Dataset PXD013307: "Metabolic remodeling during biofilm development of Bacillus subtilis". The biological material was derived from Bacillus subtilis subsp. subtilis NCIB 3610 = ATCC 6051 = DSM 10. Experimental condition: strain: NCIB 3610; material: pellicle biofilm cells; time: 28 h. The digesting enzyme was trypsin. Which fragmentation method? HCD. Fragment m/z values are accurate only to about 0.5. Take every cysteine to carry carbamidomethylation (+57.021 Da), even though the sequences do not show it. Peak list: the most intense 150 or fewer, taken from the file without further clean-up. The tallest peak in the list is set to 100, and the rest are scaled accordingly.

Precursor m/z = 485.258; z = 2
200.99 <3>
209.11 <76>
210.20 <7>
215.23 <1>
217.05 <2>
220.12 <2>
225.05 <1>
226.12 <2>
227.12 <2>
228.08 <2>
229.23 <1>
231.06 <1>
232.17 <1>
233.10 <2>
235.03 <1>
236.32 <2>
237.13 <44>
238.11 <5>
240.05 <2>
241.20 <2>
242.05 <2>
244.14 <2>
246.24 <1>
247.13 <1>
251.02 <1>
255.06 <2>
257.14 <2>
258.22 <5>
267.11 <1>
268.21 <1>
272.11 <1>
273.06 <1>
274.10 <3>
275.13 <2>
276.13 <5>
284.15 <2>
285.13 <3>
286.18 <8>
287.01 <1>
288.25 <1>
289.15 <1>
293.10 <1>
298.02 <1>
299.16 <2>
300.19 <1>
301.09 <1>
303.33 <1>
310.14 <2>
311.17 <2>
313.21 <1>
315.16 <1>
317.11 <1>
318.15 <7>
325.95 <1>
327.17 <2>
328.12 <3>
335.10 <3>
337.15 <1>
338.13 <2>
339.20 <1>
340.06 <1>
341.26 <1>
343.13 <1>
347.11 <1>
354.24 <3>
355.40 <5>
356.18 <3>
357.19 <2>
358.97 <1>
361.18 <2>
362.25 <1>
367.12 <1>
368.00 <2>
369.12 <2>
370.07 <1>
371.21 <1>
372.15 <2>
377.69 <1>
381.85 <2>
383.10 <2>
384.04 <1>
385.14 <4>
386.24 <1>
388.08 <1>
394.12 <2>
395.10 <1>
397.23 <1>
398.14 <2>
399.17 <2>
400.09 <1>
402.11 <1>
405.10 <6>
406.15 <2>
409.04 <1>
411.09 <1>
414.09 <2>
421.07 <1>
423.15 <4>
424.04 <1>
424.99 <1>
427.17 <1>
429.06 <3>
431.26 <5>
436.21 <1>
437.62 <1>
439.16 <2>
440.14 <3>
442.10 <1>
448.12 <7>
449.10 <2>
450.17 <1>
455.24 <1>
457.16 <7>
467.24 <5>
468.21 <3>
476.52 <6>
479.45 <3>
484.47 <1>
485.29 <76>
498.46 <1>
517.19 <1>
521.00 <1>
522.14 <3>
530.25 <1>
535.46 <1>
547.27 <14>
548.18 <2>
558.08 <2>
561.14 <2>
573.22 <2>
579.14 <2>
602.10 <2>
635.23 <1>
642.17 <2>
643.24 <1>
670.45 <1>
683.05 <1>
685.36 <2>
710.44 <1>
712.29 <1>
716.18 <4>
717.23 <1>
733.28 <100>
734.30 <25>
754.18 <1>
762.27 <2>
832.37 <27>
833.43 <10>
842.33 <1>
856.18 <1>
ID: HVWVICR (confident)
Modified residues: only the fixed ones; Elemental formula: C44H68N14O9S; Theoretical neutral mass: 968.5014 Da; Explained intensity: 50%; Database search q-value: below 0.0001; Protein: Putative 8-oxo-dGTP diphosphatase YtkD (ytkD, O35013); Position in protein: 27-33; Species: Bacillus subtilis; Measured neutral mass: 968.501 Da; Order not shown by the fragments: C6-R7
Peak annotations: 335.10 y2 | 448.12 y3 | 547.27 y4 | 274.10 y4++ | 733.28 y5 | 832.37 y6 | 237.13 b2 | 423.15 b3 | 522.14 b4 | 405.10 b3-H2O | 209.11 a2 | 406.15 b3-H2O iso1 | 424.04 b3 iso1 | 449.10 y3 iso1 | 548.18 y4 iso1 | 734.30 y5 iso1 | 833.43 y6 iso1